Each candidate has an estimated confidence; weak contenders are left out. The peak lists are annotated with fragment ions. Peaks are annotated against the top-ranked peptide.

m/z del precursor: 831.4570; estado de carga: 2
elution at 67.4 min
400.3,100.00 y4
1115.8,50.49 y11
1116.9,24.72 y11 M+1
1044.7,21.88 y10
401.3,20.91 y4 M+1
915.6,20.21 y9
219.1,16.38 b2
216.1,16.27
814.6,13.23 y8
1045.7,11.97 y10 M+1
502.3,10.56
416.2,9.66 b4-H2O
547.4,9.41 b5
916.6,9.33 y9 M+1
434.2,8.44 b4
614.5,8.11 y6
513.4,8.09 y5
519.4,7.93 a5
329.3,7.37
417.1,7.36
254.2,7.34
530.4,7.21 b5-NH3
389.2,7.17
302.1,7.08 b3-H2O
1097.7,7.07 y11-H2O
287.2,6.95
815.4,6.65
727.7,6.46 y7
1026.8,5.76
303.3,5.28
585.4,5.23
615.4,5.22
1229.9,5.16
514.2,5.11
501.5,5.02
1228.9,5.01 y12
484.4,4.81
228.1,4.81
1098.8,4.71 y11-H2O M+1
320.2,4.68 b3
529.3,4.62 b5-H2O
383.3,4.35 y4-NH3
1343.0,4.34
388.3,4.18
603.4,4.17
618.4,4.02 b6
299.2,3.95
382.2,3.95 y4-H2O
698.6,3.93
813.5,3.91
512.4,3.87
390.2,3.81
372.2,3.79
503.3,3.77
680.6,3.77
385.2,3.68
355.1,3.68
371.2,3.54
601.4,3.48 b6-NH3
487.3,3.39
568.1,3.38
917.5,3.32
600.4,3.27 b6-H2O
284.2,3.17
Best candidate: FATNIAETSLTIPGVK
Match probability: 99%
Modified residues: none; Precursor mass error: -2.5 ppm; Share of listed intensity explained: 69%; Bonds covered: 11 of 15; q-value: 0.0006; Termini: one end was not made by the enzyme; Stretches of unproven order: F1-A2, P13-K16

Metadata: The sample comes from Arabidopsis thaliana. Sample conditions: genotype: DCS4 overexpression (Flag tag); treatment: immunoprecipitation bait DCS4 (Flag tag). Protein digestion was performed with trypsin. Data were collected with HCD fragmentation on Orbitrap Fusion. Fragment tolerance: 0.5 m/z.